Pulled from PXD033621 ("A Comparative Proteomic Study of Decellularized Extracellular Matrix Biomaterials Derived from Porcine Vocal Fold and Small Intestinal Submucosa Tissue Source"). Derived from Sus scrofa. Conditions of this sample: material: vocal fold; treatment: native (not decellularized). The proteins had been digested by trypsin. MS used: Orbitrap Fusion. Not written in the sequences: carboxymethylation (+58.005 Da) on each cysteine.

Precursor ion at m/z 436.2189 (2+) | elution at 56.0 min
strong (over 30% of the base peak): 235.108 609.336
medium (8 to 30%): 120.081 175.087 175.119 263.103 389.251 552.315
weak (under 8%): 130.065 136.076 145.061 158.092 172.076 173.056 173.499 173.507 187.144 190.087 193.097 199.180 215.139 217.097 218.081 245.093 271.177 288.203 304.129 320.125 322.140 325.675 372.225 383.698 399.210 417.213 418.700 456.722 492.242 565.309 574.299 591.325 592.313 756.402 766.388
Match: DFGYTLR, 99%
PTMs: none
Mass error: -0.4 ppm
Bonds covered: 6 of 6
Stretches of unproven order: none
Peak identities: 120.081 is immonium F, 136.076 is immonium Y, 158.092 is y1-NH3, 175.119 is y1, 187.144 is internal TL-CO, 215.139 is internal TL, 235.108 is a2, 245.093 is b2-H2O, 263.103 is b2, 271.177 is y2-NH3, 288.203 is y2, 304.129 is internal GYT-H2O, 320.125 is b3, 322.140 is internal GYT, 372.225 is y3-NH3, 389.251 is y3, 552.315 is y4, 591.325 is y5-H2O, 592.313 is y5-NH3, 609.336 is y5, 756.402 is y6